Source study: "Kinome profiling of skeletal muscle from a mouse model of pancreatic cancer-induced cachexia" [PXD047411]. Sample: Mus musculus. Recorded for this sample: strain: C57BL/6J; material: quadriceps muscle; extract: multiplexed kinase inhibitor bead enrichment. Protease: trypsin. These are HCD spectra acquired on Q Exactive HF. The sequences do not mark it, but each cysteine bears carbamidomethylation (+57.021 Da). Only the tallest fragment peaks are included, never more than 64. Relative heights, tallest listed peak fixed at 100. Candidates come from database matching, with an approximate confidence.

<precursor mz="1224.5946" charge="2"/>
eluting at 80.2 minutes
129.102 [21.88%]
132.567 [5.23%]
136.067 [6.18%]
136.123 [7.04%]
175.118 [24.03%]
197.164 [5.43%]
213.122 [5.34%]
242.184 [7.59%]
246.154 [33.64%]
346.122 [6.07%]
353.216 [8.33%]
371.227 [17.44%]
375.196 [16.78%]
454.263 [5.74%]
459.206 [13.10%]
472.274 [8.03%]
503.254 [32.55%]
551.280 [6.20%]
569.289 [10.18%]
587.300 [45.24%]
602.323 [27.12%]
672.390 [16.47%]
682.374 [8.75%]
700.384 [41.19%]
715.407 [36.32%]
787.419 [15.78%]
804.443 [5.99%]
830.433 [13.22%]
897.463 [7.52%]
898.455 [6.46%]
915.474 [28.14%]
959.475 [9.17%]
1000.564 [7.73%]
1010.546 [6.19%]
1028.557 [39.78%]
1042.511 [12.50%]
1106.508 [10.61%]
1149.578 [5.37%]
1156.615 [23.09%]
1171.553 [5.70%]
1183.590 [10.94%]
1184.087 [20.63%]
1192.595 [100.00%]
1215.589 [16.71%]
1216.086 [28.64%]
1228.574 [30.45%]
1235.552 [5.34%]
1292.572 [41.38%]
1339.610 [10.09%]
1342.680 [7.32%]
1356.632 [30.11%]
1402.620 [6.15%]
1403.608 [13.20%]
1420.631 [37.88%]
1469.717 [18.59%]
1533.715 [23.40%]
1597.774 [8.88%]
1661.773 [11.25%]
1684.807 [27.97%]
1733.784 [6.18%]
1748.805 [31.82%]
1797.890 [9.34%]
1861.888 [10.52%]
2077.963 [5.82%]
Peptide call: KLETDISQIQGEM[Oxidation]EDIVQEAR
Assignment confidence: 99%
Elemental formula: C101H170N28O40S
Precursor mass error: -4.2 ppm
Bond coverage: 19 of 20
Order taken from the database: K1-L2
Peak labels: 175.118 -> y1 | 246.154 -> y2 | 375.196 -> y3 | 503.254 -> y4 | 602.323 -> y5 | 715.407 -> y6 | 830.433 -> y7 | 959.475 -> y8 | 1106.508 -> y9 | 1235.552 -> y10 | 1292.572 -> y11 | 1420.631 -> y12 | 1533.715 -> y13 | 1661.773 -> y14 | 1748.805 -> y15 | 1861.888 -> y16 | 2077.963 -> y18 | 242.184 -> b2 | 371.227 -> b3 | 472.274 -> b4 | 587.300 -> b5 | 700.384 -> b6 | 787.419 -> b7 | 915.474 -> b8 | 1028.557 -> b9 | 1156.615 -> b10 | 1342.680 -> b12 | 1733.784 -> b15 | 1042.511 -> y9-CH4SO | 1171.553 -> y10-CH4SO | 1228.574 -> y11-CH4SO | 1356.632 -> y12-CH4SO | 1402.620 -> y12-H2O | 1403.608 -> y12-NH3 | 1469.717 -> y13-CH4SO | 1597.774 -> y14-CH4SO | 1684.807 -> y15-CH4SO | 1797.890 -> y16-CH4SO | 353.216 -> b3-H2O | 454.263 -> b4-H2O | 569.289 -> b5-H2O | 682.374 -> b6-H2O | 897.463 -> b8-H2O | 898.455 -> b8-NH3 | 1010.546 -> b9-H2O | 672.390 -> a6 | 1000.564 -> a9 | 1192.595 -> p-CH4SO(2+) | 1215.589 -> p-H2O(2+) | 1216.086 -> p-NH3(2+) | 346.122 -> int(ETD) | 459.206 -> int(LETD)